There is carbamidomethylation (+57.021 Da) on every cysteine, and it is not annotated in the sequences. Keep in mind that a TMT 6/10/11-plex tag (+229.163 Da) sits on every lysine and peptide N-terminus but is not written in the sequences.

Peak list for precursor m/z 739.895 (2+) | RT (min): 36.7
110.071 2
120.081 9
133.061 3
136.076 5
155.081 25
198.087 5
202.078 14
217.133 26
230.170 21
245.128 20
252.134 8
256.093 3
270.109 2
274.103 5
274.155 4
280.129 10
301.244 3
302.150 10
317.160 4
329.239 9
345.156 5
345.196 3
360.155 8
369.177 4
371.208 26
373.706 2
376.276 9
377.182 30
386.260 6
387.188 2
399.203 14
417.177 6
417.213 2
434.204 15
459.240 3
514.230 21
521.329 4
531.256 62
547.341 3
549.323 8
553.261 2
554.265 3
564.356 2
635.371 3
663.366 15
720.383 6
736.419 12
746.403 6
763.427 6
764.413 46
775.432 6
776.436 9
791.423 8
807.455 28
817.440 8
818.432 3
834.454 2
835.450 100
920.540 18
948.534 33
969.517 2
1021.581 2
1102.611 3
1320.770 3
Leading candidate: VGYNTAIPGPFN
Reliability: secure, 99%
Modified residues: only the fixed ones; Calculated mass: 1477.7768 Da; Intensity explained: 80%; Bond coverage: 11 of 11; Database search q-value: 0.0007; Protein match: DUF1573 domain-containing protein (EU348_05225, A0A411DJT0); Protein positions: 85-96; Observed mass: 1477.775 Da
Identified fragments: imm. F 120.081, y1 133.061, imm. Y 136.076, internal PG 155.081, internal PF-CO 217.133, cleaved tag 230.170, internal PF 245.128, internal PGP 252.134, y2 280.129, a1 301.244, internal GPF 302.150, b1 329.239, y3-NH3 360.155, y3 377.182, b2 386.260, internal PGPF 399.203, y4-NH3 417.177, y4 434.204, y5-NH3 514.230, a3 521.329, y5 531.256, b3 549.323, a4 635.371, b4 663.366, a5 736.419, b5-H2O 746.403, b5 764.413, a6 807.455, b6-H2O 817.440, b6-NH3 818.432, b6 835.450, a7 920.540, b7 948.534, b9 1102.611

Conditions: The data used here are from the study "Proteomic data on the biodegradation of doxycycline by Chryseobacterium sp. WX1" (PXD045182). Material from Chryseobacterium sp. P567 was analysed. Experimental condition: strain: WX1; material: cells; time: 24 h; medium: doxycycline degradation medium. Digestion protease: trypsin. Recorded with HCD fragmentation (instrument: Orbitrap Exploris 480).